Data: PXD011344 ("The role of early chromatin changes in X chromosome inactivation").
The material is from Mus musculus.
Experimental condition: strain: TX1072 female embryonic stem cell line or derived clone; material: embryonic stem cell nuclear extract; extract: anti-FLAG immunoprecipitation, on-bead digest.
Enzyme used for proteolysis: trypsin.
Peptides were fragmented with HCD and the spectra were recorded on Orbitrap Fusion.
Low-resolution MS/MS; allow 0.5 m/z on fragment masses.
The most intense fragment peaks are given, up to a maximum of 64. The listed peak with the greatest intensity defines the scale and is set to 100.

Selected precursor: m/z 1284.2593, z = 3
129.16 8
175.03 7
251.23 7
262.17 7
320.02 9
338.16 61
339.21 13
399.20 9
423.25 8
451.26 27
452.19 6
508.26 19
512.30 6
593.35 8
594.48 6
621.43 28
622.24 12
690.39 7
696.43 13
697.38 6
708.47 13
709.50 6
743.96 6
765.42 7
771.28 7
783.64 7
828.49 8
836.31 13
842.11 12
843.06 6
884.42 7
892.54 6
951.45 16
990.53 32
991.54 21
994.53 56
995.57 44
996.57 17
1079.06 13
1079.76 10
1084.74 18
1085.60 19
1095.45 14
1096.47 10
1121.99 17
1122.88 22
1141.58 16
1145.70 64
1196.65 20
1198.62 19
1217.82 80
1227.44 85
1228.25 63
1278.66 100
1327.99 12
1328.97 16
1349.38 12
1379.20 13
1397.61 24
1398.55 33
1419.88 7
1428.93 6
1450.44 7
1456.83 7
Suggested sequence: AEHLGLSGADSDEDPAKSASGGDLNGCVTTPNSPSLHSR with an M+1 precursor (prob. 0.80); alternatively something unlisted (prob. 0.20)
Observed mass: 3849.756 Da (M+1 peak)
Identified fragments: {"175.03": "y1", "262.17": "y2", "399.20": "y3", "512.30": "y4", "696.43": "y6", "994.53": "y9", "1095.45": "y10", "1196.65": "y11", "1398.55": "y13", "842.11": "y16^2+", "1079.06": "y22^2+", "1227.44": "y25^2+", "1349.38": "y27^2+", "1450.44": "y29^2+", "338.16": "b3", "451.26": "b4", "508.26": "b5", "621.43": "b6", "708.47": "b7", "836.31": "b9", "951.45": "b10", "1397.61": "b14", "1327.99": "b28^2+", "1428.93": "b30^2+", "690.39": "b7-18", "1419.88": "b30-18^2+", "423.25": "a4", "593.35": "a6", "1084.74": "b23^2+ or b34^3+", "452.19": "b4 13C", "622.24": "b6 13C", "697.38": "y6 13C", "709.50": "b7 13C", "995.57": "y9 13C", "1096.47": "y10 13C"}